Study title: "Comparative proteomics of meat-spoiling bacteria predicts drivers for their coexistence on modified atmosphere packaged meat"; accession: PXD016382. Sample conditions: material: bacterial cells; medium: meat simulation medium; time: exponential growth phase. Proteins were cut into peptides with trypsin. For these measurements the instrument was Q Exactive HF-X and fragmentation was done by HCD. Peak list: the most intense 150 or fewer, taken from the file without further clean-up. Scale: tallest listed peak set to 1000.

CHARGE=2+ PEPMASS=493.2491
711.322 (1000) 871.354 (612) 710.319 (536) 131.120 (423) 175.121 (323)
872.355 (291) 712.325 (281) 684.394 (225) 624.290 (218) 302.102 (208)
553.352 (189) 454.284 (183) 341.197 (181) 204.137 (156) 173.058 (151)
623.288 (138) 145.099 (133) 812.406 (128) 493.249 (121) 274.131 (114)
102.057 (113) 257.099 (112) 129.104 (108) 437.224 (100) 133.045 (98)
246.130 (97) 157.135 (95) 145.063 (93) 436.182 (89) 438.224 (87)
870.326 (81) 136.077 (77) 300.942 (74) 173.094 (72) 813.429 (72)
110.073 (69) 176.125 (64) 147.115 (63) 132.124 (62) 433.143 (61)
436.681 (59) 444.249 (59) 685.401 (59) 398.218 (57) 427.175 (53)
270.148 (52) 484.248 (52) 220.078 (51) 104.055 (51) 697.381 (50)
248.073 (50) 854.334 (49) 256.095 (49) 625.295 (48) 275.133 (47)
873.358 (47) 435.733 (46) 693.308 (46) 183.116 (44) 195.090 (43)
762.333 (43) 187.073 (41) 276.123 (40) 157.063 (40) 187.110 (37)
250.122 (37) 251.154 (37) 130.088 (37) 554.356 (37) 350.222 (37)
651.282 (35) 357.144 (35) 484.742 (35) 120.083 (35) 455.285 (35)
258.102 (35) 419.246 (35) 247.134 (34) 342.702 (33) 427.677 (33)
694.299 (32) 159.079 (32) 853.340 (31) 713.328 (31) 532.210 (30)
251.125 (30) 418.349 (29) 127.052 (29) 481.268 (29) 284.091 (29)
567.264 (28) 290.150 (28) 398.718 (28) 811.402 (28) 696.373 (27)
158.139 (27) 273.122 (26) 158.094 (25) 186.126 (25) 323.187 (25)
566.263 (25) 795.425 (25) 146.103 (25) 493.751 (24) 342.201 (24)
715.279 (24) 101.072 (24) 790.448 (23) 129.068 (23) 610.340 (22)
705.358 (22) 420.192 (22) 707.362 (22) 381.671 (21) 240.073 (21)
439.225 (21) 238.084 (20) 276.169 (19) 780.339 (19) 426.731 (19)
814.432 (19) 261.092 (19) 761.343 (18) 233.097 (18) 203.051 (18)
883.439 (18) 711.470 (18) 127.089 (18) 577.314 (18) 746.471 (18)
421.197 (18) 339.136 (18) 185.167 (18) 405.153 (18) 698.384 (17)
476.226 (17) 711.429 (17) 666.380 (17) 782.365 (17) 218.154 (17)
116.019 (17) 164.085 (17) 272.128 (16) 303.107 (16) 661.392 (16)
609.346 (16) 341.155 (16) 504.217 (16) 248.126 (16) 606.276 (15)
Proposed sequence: N[Deamidated]GEMVLHGK (99%)
Precursor mass error: +14.0 ppm
Share of listed intensity explained: 27%
Backbone bonds with an ion: 8 of 8
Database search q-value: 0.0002
Taxon: Carnobacterium divergens
Precursor neutral mass: 984.484 Da
Ion assignments: 147.115 (y1 +K); 204.137 (y2 +G); 341.197 (y3 +H); 454.284 (y4 +L); 553.352 (y5 +V); 684.394 (y6 +M); 342.702 (y6++); 813.429 (y7 +E); 435.733 (y8++ +G); 173.058 (b2 +N[Deamidated]G); 302.102 (b3 +E); 433.143 (b4 +M); 532.210 (b5 +V); 782.365 (b7 +LH); 420.192 (b8++ +G); 129.104 (y1-H2O); 130.088 (y1-NH3); 186.126 (y2-H2O); 187.110 (y2-NH3); 323.187 (y3-H2O); 795.425 (y7-H2O); 398.218 (y7-H2O++); 426.731 (y8-H2O++); 284.091 (b3-H2O); 145.063 (a2); 504.217 (a5); 484.248 (parent-H2O++); 484.742 (parent-NH3++); 493.249 (parent++); 350.222 (int. VLH); 481.268 (int. MVLH); 102.057 (imm(E)); 104.055 (imm(M)); 110.073 (imm(H)); 303.107 (b3 isotope); 342.201 (y3 isotope); 398.718 (y7-H2O++ isotope); 455.285 (y4 isotope); 493.751 (parent++ isotope); 554.356 (y5 isotope); 685.401 (y6 isotope); 814.432 (y7 isotope)